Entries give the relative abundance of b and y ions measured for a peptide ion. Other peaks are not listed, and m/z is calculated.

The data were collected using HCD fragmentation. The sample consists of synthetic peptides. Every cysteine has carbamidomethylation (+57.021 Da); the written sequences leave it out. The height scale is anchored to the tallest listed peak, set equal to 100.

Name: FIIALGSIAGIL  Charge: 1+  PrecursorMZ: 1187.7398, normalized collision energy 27
261.160 20 b2
373.245 5 y4
374.244 32 b3
445.281 100 b4
558.365 58 b5
615.386 56 b6
630.382 10 y7
702.419 86 b7
743.466 23 y8
814.503 9 y9
815.503 35 b8
886.540 44 b9
927.587 4 y10
943.561 90 b10
1056.645 28 b11

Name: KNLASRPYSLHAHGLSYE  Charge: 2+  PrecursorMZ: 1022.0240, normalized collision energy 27
568.261 9 y5
669.867 12 b12(2+)
670.399 17 b6
705.320 48 y6
738.397 62 b13(2+)
766.908 49 b14(2+)
776.357 36 y7
823.450 100 b15(2+)
866.966 50 b16(2+)
913.416 26 y8
948.497 48 b17(2+)
957.977 30 y17(2+)
1130.632 17 b10
1267.691 22 b11
1338.728 23 b12

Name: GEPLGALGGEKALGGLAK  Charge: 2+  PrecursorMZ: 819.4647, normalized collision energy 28
147.113 3 y1
187.071 2 b2
218.150 5 y2
284.124 6 b3
331.234 1 y3
388.255 2 y4
397.208 2 b4
445.277 5 y5
454.230 4 b5
525.267 10 b6
557.335 2 y12(2+)
558.361 3 y6
592.854 3 y13(2+)
621.364 12 y14(2+)
629.398 3 y7
638.351 10 b7
654.351 1 b15(2+)
677.906 1 y15(2+)
695.372 4 b8
710.893 1 b16(2+)
726.433 100 y16(2+)
746.412 2 b17(2+)
757.493 3 y8
790.954 1 y17(2+)
881.436 2 b10
886.536 1 y9
943.557 6 y10
1000.579 27 y11
1009.531 1 b11
1080.568 1 b12
1113.663 13 y12
1184.700 5 y13
1193.652 2 b13
1241.721 13 y14
1250.674 1 b14
1307.695 1 b15
1354.805 2 y15
1420.779 1 b16
1451.858 2 y16
1491.817 1 b17

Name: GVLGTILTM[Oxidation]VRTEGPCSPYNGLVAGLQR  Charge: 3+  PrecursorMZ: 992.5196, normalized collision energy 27
157.097 15 b2
175.119 15 y1
270.181 17 b3
303.178 5 y2
327.203 10 b4
428.250 23 b5
473.283 17 y4
541.334 17 b6
544.320 36 y5
594.330 21 y11(2+)
637.846 9 y12(2+)
643.389 22 y6
654.419 6 b7
756.473 5 y7
766.388 31 y14(2+)
794.899 14 y15(2+)
813.494 20 y8
902.502 6 b9
927.537 25 y9
943.479 6 b18(2+)
987.994 34 y18(2+)
1037.529 38 y19(2+)
1111.046 25 y20(2+)
1161.570 66 y21(2+)
1187.653 51 y11
1216.619 7 b23(2+)
1218.112 100 y22(2+)
1274.654 53 y23(2+)
1325.178 13 y24(2+)
1353.689 48 y25(2+)
1387.761 11 b13
1444.783 9 b14

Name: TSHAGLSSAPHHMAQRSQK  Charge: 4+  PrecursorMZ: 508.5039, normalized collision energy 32
147.113 5 y1
189.087 5 b2
199.095 1 b4(2+)
326.146 18 b3
327.664 2 b7(2+)
329.171 2 y8(3+)
359.204 2 y6(2+)
371.180 1 b8(2+)
374.858 5 y9(3+)
397.183 12 b4
406.698 1 b9(2+)
407.209 47 y10(3+)
424.724 6 y7(2+)
430.888 7 y11(3+)
454.204 11 b5
459.898 5 y12(3+)
488.909 14 y13(3+)
493.253 42 y8(2+)
523.754 2 b11(2+)
526.604 5 y14(3+)
545.611 9 y15(3+)
557.271 3 b16(3+)
561.783 24 y9(2+)
567.289 17 b6
569.290 12 y16(3+)
592.284 3 b12(2+)
610.309 100 y10(2+)
614.976 25 y17(3+)
628.968 5 b18(3+)
643.987 4 y18(3+)
645.828 15 y11(2+)
654.321 7 b7
689.344 35 y12(2+)
717.400 6 y6
732.860 51 y13(2+)
741.353 7 b8
789.402 4 y14(2+)
812.390 5 b9
817.913 7 y15(2+)
848.441 8 y7
853.431 4 y16(2+)
985.500 7 y8

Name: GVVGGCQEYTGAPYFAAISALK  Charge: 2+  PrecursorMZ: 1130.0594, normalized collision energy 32
147.113 14 y1
157.097 12 b2
256.166 13 b3
260.197 15 y2
331.234 13 y3
370.208 7 b5
418.266 58 y4
530.239 8 b6
531.350 26 y5
602.387 33 y6
673.424 27 y7
787.340 6 b8
820.493 13 y8
950.404 8 b9
1080.609 100 y10
1151.646 14 y11
1179.510 13 b12
1208.667 50 y12
1309.715 45 y13
1472.778 43 y14
1601.821 20 y15

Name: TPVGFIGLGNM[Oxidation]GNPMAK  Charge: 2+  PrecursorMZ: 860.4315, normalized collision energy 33
147.113 25 y1
199.108 59 b2
218.150 31 y2
298.176 34 b3
349.190 9 y3
355.198 54 b4
446.243 100 y4
502.266 59 b5
553.260 6 y11(2+)
560.286 12 y5
609.802 4 y12(2+)
615.350 22 b6
617.308 23 y6
672.372 7 b7
711.847 3 y14(2+)
764.343 8 y7
785.456 11 b8
809.908 11 y16(2+)
878.386 11 y8
935.407 47 y9
1048.491 18 y10
1103.555 6 b11
1105.513 87 y11
1160.577 4 b12
1218.597 41 y12
1274.620 15 b13
1365.665 12 y13
1422.687 30 y14
1521.755 11 y15

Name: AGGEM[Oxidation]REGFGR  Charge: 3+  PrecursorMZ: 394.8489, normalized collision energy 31
129.066 19 b2
175.119 18 y1
186.087 4 b3
232.140 6 y2
361.191 10 y6(2+)
379.209 4 y3
434.708 25 y7(2+)
436.230 15 y4
499.230 7 y8(2+)
527.740 35 y9(2+)
556.251 100 y10(2+)
565.273 9 y5